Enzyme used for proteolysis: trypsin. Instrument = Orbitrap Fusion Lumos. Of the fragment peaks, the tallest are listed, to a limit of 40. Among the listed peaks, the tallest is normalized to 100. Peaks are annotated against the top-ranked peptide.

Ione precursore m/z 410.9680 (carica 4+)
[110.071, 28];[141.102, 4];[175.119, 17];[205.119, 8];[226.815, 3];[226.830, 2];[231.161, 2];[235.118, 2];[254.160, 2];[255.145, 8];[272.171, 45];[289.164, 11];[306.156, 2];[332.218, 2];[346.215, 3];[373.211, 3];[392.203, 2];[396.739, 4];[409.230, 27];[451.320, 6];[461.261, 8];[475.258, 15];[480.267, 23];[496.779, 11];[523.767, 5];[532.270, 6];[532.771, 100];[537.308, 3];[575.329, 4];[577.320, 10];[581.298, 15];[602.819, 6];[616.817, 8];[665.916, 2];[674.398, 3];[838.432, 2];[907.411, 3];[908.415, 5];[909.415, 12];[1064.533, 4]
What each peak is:
mz,ion
175.119,y1 +R
272.171,y2 +P
409.230,y3 +H
205.119,y3^2+
480.267,y4 +A
577.320,y5 +P
289.164,y5^2+
231.161,b1^2+ +[+304.2071]-R
346.215,b3^2+ +MV
475.258,b5^2+ +EE
1064.533,b6 +D
532.771,b6^2+
581.298,b7^2+ +P
616.817,b8^2+ +A
254.160,y2-H2O
255.145,y2-NH3
392.203,y3-NH3
575.329,b2-NH3
674.398,b3-NH3
523.767,b6-H2O^2+
235.118,internal-HP
306.156,internal-PAH
110.071,imm. H
Putative IDs:
1. [+304.2071]-RMVEEDPAHPR - 99%
Chemical formula: C63[13C]7H114N20[15N]2O21S
Mass error: +0.2 ppm
Matched intensity: 81%
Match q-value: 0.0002
Precursor neutral mass: 1639.843 Da
Residues the ladder does not order: M2-V3